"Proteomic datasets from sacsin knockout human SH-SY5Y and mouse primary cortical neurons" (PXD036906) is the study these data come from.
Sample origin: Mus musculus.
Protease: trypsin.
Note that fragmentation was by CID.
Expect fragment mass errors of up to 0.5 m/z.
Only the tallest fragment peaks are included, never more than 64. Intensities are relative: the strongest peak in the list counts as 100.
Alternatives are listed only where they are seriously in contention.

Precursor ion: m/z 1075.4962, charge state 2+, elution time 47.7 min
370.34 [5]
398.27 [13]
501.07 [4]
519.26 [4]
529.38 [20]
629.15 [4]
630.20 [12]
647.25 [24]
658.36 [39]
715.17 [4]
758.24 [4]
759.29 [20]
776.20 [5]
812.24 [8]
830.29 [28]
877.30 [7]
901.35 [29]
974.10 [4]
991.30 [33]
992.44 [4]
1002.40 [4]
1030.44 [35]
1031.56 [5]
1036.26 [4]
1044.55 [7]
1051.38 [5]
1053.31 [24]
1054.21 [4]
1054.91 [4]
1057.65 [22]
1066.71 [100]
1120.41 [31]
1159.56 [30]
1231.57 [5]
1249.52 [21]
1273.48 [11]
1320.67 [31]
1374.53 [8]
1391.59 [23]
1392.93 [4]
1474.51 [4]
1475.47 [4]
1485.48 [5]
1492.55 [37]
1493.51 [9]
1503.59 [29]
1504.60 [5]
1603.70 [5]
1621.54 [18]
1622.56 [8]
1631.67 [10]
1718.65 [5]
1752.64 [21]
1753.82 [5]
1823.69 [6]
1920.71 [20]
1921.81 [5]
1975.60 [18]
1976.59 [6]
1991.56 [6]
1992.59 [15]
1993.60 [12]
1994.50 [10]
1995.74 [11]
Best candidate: [+229.1629]-PAMETAAEENTEQSQER (confident, 99%)
Modified residues: a TMT 6/10/11-plex tag on the N-terminus; Calculated monoisotopic mass: 2148.9796 Da; Error: -0.8 ppm; Cleavages seen: 15 of 16; Source protein: Neuronal membrane glycoprotein M6-b (Gpm6b, P35803); Protein positions: 3-19; Protein's organism: Mus musculus; Stretches of unproven order: Q15-E16
Marked peaks:
1066.71	prec-H2O^2+
658.36	b4
1492.55	y13
1030.44	b8
991.30	y8
1120.41	y9
1320.67	y11
1159.56	b9
1503.59	b12
901.35	b7
830.29	b6
647.25	y5
1391.59	y12
1752.64	y15
1249.52	y10
759.29	b5
529.38	b3
1621.54	y14
1975.60	b16
398.27	b2
630.20	a4 or y5-NH3
1273.48	b10
1631.67	b13
1493.51	y13 isotope
1622.56	y14 isotope
812.24	b6-H2O
877.30	y7
1823.69	y16
1976.59	b16 isotope
1504.60	b12 isotope
776.20	y6
1485.48	b12-H2O
1031.56	b8 isotope
1718.65	b14
1231.57	y10-H2O
1753.82	y15 isotope
370.34	a2
629.15	y5-H2O
519.26	y4
1474.51	y13-H2O
758.24	y6-H2O
1002.40	a8
992.44	y8 isotope